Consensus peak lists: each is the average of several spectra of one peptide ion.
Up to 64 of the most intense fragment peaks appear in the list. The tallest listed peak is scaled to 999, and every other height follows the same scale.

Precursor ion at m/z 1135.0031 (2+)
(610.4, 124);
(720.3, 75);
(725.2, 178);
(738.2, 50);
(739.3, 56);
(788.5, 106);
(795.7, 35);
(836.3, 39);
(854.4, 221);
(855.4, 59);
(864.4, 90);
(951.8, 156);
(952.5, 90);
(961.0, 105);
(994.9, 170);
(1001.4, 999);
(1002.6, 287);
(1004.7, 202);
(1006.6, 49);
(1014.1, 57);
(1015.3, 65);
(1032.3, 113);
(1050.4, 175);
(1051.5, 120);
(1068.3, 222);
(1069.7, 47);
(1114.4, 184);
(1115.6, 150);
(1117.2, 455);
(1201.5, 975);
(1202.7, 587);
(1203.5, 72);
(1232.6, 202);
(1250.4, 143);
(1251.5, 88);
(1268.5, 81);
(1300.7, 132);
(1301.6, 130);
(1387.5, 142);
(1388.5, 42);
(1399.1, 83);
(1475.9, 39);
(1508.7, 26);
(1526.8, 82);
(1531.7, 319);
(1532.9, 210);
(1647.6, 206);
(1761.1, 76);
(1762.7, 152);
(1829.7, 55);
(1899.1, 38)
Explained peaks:
- 610.4: y6+
- 720.3: b7-H2O+
- 725.2: y7+
- 738.2: b7+
- 836.3: y8-H2O+
- 854.4: y8+
- 855.4: y8+ M+1
- 864.4: b9-H2O+
- 994.9: y20-H2O++
- 1001.4: y9+
- 1002.6: y9+ M+1
- 1050.4: b11-H2O+
- 1051.5: b11-H2O+ M+1
- 1068.3: b11+
- 1114.4: y10+
- 1115.6: y10+ M+1
- 1201.5: y11+
- 1202.7: y11+ M+1
- 1250.4: b13-H2O+
- 1251.5: b13-H2O+ M+1
- 1268.5: b13+
- 1300.7: y12+
- 1301.6: y12+ M+1
- 1387.5: y13+
- 1388.5: y13+ M+1
- 1526.8: b15-H2O+
- 1531.7: y15+
- 1829.7: b18-H2O+
Top candidate: VYSGTDDGSSVSIFEDTSSSTK (confidence 0.99)
Mods: none; Calculated monoisotopic mass: 2267.9917 Da; Protein: Rho guanine nucleotide exchange factor scd1 (scd1, P40995); Protein positions: 696-717; Protein's organism: Schizosaccharomyces pombe

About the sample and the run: Species: Schizosaccharomyces pombe. Fragmentation | CID. Fragments were measured at unit resolution, so match them within 0.5 m/z.